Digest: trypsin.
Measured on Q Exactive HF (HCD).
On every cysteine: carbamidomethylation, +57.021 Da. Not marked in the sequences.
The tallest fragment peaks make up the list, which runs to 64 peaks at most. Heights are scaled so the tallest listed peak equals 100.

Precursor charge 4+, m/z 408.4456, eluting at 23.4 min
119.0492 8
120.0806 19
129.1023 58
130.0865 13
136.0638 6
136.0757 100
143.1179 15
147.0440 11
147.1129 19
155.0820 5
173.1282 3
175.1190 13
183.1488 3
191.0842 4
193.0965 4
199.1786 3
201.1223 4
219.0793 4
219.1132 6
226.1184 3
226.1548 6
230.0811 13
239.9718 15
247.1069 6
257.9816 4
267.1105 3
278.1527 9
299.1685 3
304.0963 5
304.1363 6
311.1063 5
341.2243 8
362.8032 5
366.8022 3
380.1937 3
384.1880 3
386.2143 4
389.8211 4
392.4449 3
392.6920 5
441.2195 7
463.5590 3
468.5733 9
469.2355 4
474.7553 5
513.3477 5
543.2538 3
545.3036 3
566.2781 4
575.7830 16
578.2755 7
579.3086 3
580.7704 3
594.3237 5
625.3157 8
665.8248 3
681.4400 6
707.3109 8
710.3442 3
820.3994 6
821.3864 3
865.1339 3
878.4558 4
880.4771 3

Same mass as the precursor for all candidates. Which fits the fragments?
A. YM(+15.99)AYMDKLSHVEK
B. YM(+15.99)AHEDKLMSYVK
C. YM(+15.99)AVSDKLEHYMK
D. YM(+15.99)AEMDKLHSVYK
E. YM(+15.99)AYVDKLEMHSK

Answer: C
Matched b and y ions by option: 3 for A, 3 for B, 11 for C, 3 for D and 3 for E.

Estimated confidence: 99%
Peak annotations: 129.1023 [y1-H2O], 130.0865 [y1-NH3], 136.0757 [immonium Y], 147.1129 [y1], 247.1069 [b2-CH4SO], 278.1527 [y2], 311.1063 [b2], 380.1937 [int LEH], 384.1880 [y9^3+], 392.4449 [parent-CH4SO^4+], 392.6920 [parent-CH4SO^4+ 13C], 441.2195 [y3], 474.7553 [y7^2+], 543.2538 [int LEHY], 575.7830 [y9^2+], 578.2755 [y4], 625.3157 [y10^2+], 707.3109 [y5], 820.3994 [y6]